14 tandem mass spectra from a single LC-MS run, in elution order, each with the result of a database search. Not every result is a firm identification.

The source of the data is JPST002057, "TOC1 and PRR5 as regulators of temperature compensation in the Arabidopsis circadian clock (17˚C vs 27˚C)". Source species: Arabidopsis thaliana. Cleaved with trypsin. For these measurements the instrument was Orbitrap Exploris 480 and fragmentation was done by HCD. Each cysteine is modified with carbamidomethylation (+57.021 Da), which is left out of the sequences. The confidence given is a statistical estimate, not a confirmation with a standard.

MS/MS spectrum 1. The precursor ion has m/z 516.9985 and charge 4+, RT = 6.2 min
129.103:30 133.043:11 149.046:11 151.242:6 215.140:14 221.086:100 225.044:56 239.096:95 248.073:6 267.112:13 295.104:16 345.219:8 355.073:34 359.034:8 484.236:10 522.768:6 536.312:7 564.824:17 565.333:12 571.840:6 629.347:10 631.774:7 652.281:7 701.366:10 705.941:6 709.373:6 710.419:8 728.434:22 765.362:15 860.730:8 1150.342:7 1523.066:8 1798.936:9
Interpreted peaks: 345.219 is y3 +PTK | 728.434 is y7 | 536.312 is y11++ | 564.824 is y12++ +G | 629.347 is y13++ +E | 709.373 is y14++ +C | 129.103 is y1-H2O | 710.419 is y7-H2O | 215.140 is a2 | 133.043 is immonium C(cam)
Top candidate: LESCGTCEGSGAKPGTKPTK (good)
PTMs: only the fixed ones
Elemental formula: C83H141N25O32S2
Calculated mass: 2063.9616 Da
Share of listed intensity explained: 22%
Bonds covered: 6 of 19
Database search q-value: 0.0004
Residues the ladder does not order: L1-T6, S10-K13, P14-K17, P18-K20

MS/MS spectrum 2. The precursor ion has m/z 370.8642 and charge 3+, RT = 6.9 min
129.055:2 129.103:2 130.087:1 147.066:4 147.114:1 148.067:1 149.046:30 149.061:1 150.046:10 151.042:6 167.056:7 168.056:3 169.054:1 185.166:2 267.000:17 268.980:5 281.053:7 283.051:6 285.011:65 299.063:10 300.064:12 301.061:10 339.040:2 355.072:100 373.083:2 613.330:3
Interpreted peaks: 147.114 is y1 +K | 129.103 is y1-H2O | 130.087 is y1-NH3 | 185.166 is a2
Top candidate: LVEEHGAVEK (tentative)

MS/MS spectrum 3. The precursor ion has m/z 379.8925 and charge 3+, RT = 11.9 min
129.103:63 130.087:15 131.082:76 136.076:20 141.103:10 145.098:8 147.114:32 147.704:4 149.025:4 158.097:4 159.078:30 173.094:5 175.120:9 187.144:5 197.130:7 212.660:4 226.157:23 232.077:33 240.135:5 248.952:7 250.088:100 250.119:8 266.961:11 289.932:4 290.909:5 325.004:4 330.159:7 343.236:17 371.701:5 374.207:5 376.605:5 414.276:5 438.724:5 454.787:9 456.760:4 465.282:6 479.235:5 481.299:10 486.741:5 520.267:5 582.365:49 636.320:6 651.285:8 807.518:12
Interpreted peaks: 147.114 is y1 +K | 343.236 is y3 +PV | 414.276 is y4 +A | 582.365 is y6 +PA | 807.518 is y8 +PK | 454.787 is y9++ +T | 159.078 is b2 +SA | 129.103 is y1-H2O | 130.087 is y1-NH3 | 481.299 is y10-H2O++ | 131.082 is a2 | 240.135 is int PAA
Top candidate: SAATPKPAAPVK (firm)
PTMs: none
Elemental formula: C51H88N14O15
Calculated mass: 1136.6554 Da
Share of listed intensity explained: 49%
Bonds covered: 7 of 11
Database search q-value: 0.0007
Residues the ladder does not order: S1-A2, P5-K6, P7-A8, P10-V11

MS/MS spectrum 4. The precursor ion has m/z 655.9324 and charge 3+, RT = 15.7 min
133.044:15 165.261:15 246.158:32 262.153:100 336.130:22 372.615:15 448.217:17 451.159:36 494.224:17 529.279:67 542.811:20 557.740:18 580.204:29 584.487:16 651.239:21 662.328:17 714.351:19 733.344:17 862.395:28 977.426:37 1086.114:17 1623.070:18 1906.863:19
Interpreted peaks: 246.158 is y2 +AR | 529.279 is y5 +PAD | 714.351 is y7 +NA | 133.044 is immonium C(cam)
Top candidate: NSSGAQDSTDECNAPADAR (tentative)

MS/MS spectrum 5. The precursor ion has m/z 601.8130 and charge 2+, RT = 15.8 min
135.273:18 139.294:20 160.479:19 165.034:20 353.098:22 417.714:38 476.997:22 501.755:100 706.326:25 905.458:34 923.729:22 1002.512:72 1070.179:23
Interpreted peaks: 706.326 is y6 | 417.714 is y7++ +K | 905.458 is y8 +A | 1002.512 is y9 +P | 501.755 is y9++
Top candidate: VTPAKDEVMGR (good)
PTMs: none
Elemental formula: C50H87N15O17S
Calculated mass: 1201.6125 Da
Share of listed intensity explained: 62%
Bonds covered: 4 of 10
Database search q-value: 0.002
Source protein: FT-interacting protein 1 (FTIP1, Q9FL59)
Residues the ladder does not order: V1-T2, D6-R11

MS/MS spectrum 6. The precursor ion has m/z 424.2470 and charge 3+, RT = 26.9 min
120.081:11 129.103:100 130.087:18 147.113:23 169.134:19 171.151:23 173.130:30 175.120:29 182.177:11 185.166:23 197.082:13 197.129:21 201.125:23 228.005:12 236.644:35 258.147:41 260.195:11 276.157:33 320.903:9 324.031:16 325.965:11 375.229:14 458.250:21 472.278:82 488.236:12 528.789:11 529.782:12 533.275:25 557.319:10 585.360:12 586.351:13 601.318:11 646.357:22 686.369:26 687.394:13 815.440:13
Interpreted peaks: 147.113 is y1 +K | 276.157 is y2 +E | 375.229 is y3 +V | 472.278 is y4 +P | 236.644 is y4++ | 585.360 is y5 +L | 815.440 is y7 +TE | 557.319 is b5 | 686.369 is b6 +E | 129.103 is y1-H2O | 130.087 is y1-NH3 | 258.147 is y2-H2O | 171.151 is a2 | 169.134 is int PV-CO | 197.129 is int PV | 488.236 is int KETE
Top candidate: VVKETELPVEK (firm)
PTMs: none
Elemental formula: C57H99N13O19
Calculated mass: 1269.7180 Da
Share of listed intensity explained: 60%
Bonds covered: 7 of 10
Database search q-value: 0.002
Residues the ladder does not order: V1-E4

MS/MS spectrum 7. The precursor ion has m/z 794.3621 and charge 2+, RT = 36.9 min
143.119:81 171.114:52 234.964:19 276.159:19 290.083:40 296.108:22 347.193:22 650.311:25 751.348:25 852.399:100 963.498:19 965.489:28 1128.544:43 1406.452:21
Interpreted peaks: 276.159 is y2 +EK | 347.193 is y3 +A | 650.311 is y6 +SSE | 751.348 is y7 +T | 852.399 is y8 +T | 965.489 is y9 +I | 1128.544 is y10 +Y | 171.114 is b2 +AV | 143.119 is a2 | 290.083 is int EC
Top candidate: AVECYITTSSEAEK (firm)
PTMs: only the fixed ones
Elemental formula: C66H106N16O27S
Calculated mass: 1586.7134 Da
Share of listed intensity explained: 84%
Bonds covered: 8 of 13
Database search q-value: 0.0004
Residues the ladder does not order: A1-V2, E3-C4, S9-E11, E13-K14

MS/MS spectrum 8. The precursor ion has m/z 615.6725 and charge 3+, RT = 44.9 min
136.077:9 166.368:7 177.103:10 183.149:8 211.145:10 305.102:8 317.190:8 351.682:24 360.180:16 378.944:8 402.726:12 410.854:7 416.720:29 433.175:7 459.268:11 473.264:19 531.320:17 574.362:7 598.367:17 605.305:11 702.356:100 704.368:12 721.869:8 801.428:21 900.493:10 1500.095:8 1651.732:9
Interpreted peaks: 605.305 is y5 | 702.356 is y6 +P | 351.682 is y6++ | 801.428 is y7 +V | 900.493 is y8 +V | 211.145 is b2 +LP | 704.368 is b7 | 416.720 is b9++ +AG | 473.264 is b10++ +L | 183.149 is a2
Top candidate: LPVGAEHAGLVVPSNQTR (good)
PTMs: none
Elemental formula: C80H133N25O25
Calculated mass: 1843.9904 Da
Share of listed intensity explained: 59%
Bonds covered: 7 of 17
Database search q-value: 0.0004
Residues the ladder does not order: L1-P2, V3-H7, A8-G9, S14-R18

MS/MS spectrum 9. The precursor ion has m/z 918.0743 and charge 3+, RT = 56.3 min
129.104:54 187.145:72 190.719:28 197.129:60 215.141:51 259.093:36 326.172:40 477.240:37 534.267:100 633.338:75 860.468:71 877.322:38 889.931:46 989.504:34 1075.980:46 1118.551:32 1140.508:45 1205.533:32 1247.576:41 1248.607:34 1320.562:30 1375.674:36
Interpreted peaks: 477.240 is y5 | 534.267 is y6 +G | 633.338 is y7 +V | 860.468 is y10 +GGI | 989.504 is y11 +E | 1118.551 is y12 +E | 1247.576 is y13 +E | 1375.674 is y14 +K | 1075.980 is y20++ | 1140.508 is y21++ +E | 215.141 is b2 +LT | 197.129 is b2-H2O | 326.172 is b3-H2O | 187.145 is a2 | 259.093 is int EE
Top candidate: LTEEEEDEECLKEEEGGIVGSGGTR (good)
PTMs: only the fixed ones
Elemental formula: C110H178N30O50S
Calculated mass: 2751.2029 Da
Share of listed intensity explained: 75%
Bonds covered: 11 of 24
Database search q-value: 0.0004
Residues the ladder does not order: L1-T2, E6-L11, G16-I18, S21-R25

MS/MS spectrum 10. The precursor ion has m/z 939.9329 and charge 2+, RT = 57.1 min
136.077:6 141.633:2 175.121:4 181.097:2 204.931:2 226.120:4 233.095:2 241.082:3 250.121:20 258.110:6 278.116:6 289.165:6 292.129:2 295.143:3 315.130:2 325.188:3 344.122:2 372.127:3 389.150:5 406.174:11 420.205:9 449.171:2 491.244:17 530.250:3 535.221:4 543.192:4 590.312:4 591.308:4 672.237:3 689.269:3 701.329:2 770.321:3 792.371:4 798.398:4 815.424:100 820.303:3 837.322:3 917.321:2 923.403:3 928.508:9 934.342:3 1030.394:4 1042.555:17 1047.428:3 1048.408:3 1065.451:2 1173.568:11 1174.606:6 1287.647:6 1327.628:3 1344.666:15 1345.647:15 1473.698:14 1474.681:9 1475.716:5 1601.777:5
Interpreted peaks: 175.121 is y1 +R | 289.165 is y2 +N | 420.205 is y3 +M | 491.244 is y4 +A | 590.312 is y5 +V | 815.424 is y7 +PQ | 928.508 is y8 +I | 1042.555 is y9 +N | 1287.647 is y11 +NM | 1344.666 is y12 +G | 1473.698 is y13 +E | 1601.777 is y14 +Q | 278.116 is b2 +NY | 406.174 is b3 +Q | 535.221 is b4 +E | 837.322 is b7 +GNM | 798.398 is y7-NH3 | 1327.628 is y12-NH3 | 792.371 is y14-H2O++ | 389.150 is b3-NH3 | 689.269 is b6-NH3 | 820.303 is b7-NH3 | 934.342 is b8-NH3 | 1047.428 is b9-NH3 | 250.121 is a2 | 226.120 is int PQ | 258.110 is int QE | 292.129 is int YQ | 315.130 is int QEG | 325.188 is int NIP | 136.077 is immonium Y
Top candidate: NYQEGNMNIPQVAMNR (firm)
PTMs: none
Elemental formula: C77H123N25O26S2
Calculated mass: 1877.8513 Da
Share of listed intensity explained: 75%
Bonds covered: 12 of 15
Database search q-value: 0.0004
Residues the ladder does not order: N1-Y2, N6-M7, P10-Q11

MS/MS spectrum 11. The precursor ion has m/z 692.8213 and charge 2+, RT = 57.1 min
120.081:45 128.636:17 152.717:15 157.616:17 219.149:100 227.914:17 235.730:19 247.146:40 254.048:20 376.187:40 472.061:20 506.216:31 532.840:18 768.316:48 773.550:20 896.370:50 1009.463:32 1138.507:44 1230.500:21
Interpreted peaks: 506.216 is y4 | 768.316 is y6 +FD | 896.370 is y7 +Q | 1009.463 is y8 +L | 1138.507 is y9 +E | 247.146 is b2 +FV | 376.187 is b3 +E | 219.149 is a2 | 120.081 is immonium F
Top candidate: FVELQFDNCGR (firm)
PTMs: only the fixed ones
Elemental formula: C60H89N17O19S
Calculated mass: 1383.6241 Da
Share of listed intensity explained: 70%
Bonds covered: 5 of 10
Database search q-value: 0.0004
Residues the ladder does not order: F1-V2, F6-D7, N8-R11

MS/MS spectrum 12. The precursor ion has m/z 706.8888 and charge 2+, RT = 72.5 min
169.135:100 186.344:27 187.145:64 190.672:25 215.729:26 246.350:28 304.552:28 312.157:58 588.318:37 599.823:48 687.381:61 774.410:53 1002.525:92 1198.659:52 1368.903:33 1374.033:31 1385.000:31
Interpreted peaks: 588.318 is y5 | 687.381 is y6 +V | 774.410 is y7 +S | 1002.525 is y9 +DL | 1198.659 is y11 +PV | 599.823 is y11++ | 187.145 is a2 | 312.157 is int PVD
Top candidate: TLPVDLSVGELNR (good)
PTMs: none
Elemental formula: C61H105N17O21
Calculated mass: 1411.7671 Da
Share of listed intensity explained: 59%
Bonds covered: 5 of 12
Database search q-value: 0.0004
Residues the ladder does not order: T1-L2, P3-V4, D5-L6, G9-R13

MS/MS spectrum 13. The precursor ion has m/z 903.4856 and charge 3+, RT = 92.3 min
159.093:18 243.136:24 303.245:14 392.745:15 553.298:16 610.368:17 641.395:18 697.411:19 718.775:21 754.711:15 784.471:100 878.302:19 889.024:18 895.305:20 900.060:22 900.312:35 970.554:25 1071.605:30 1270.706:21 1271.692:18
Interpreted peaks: 784.471 is y7 | 970.554 is y8 +W | 1071.605 is y9 +T | 1270.706 is y11 +AQ | 243.136 is b2 +EL | 553.298 is b6-H2O | 159.093 is immonium W
Top candidate: ELLSAGFPSPTPIQAQTWPIALQSR (tentative)

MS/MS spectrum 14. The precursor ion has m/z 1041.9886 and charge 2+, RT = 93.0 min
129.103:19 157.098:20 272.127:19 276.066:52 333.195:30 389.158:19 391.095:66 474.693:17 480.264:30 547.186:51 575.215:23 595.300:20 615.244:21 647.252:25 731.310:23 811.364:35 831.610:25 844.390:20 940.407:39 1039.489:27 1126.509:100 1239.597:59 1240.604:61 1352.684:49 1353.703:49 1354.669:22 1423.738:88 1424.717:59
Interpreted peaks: 333.195 is y2 +WK | 480.264 is y3 +F | 595.300 is y4 +D | 811.364 is y6 +SE | 940.407 is y7 +E | 1039.489 is y8 +V | 1126.509 is y9 +S | 1239.597 is y10 +L | 1352.684 is y11 +L | 1423.738 is y12 +A | 157.098 is b2 +GV | 272.127 is b3 +D | 547.186 is b5 +CD | 731.310 is b7 +IA | 844.390 is b8 +L | 129.103 is a2 | 276.066 is int DC | 391.095 is int DCD | 1240.604 is y10 M+1
Top candidate: GVDCDIALLSVESEDFWK (firm)
PTMs: only the fixed ones
Elemental formula: C92H139N21O32S
Calculated mass: 2081.9616 Da
Share of listed intensity explained: 76%
Bonds covered: 13 of 17
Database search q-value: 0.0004
Residues the ladder does not order: G1-V2, C4-D5, S13-E14, W17-K18